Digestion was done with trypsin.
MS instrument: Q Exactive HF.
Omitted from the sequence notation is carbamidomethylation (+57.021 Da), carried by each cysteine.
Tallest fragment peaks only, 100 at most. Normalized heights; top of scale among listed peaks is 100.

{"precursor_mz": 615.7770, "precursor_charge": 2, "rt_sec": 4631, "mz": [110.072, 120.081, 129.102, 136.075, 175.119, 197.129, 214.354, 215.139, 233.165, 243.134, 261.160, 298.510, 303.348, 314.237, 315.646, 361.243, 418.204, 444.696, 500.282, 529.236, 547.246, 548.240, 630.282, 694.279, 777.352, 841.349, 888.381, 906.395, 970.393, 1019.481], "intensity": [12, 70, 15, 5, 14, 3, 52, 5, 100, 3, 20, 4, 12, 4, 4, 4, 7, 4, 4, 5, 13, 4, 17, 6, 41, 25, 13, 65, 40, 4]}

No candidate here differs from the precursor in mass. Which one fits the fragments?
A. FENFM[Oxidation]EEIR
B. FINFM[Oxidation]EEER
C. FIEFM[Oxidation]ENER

The peptide is FIEFM[Oxidation]ENER (C). Matched b and y ion counts: 1 for A, 3 for B and 7 for C.

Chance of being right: 99%
Explained peaks: y(1)+ = 175.119, y(3)+ = 418.204, y(4)+ = 547.246, y(5)+ = 694.279, y(6)+ = 841.349, y(7)+ = 970.393, b(2)+ = 261.160, y(4)-H2O+ = 529.236, y(5)-CH4SO+ = 630.282, y(6)-CH4SO+ = 777.352, y(7)-CH4SO+ = 906.395, y(8)-CH4SO+ = 1019.481, a(2)+ = 233.165, int. IE-CO = 215.139, int. IE = 243.134, imm. F = 120.081